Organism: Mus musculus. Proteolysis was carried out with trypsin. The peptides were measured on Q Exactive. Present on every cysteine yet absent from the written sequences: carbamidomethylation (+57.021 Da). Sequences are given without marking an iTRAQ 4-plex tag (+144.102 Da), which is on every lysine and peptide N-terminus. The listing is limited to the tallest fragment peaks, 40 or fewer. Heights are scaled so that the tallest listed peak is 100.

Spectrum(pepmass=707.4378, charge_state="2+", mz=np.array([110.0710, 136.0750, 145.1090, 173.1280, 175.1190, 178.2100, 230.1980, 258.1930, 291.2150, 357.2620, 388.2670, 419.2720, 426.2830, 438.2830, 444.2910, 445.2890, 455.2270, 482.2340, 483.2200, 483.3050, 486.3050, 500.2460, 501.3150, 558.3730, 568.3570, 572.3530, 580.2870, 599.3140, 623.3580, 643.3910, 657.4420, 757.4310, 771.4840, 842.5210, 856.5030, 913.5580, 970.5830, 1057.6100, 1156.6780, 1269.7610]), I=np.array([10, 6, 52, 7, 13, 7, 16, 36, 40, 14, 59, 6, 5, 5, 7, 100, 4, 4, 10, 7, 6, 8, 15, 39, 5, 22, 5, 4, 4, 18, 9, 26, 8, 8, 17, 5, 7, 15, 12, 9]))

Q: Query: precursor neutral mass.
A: M = (m/z − 1.00728) × 2 = 1412.861 Da.

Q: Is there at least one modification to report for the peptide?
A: No, nothing to report.

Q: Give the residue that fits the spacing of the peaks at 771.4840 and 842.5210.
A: The gap comes to 71.0370. The residue that fits is alanine (A), residue mass 71.0371.

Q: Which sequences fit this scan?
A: IVSGAANVIGPK
How sure: 99%

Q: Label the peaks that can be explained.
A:
145.11	tag ion
230.20	a1
258.19	b1
291.22	y1
357.26	b2
388.27	y2
426.28	b3-H2O
444.29	b3
445.29	y3
483.31	b4-H2O
501.32	b4
558.37	y4
572.35	b5
643.39	b6
657.44	y5
757.43	b7
771.48	y6
842.52	y7
856.50	b8
913.56	y8
970.58	y9
1057.61	y10
1156.68	y11

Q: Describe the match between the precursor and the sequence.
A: Theoretical m/z = 707.4370, thus error = +1.1 ppm.

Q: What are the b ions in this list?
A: b1, b2, b3, b4, b5, b6, b7 and b8.

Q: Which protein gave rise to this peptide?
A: Protein FAM3A (Fam3a, Q9D8T0), residues 74 to 85.

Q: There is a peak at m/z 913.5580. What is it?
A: m/z 913.5580 is assigned as y8, that is, the last 8 residues (AANVIGPK), charge 1+.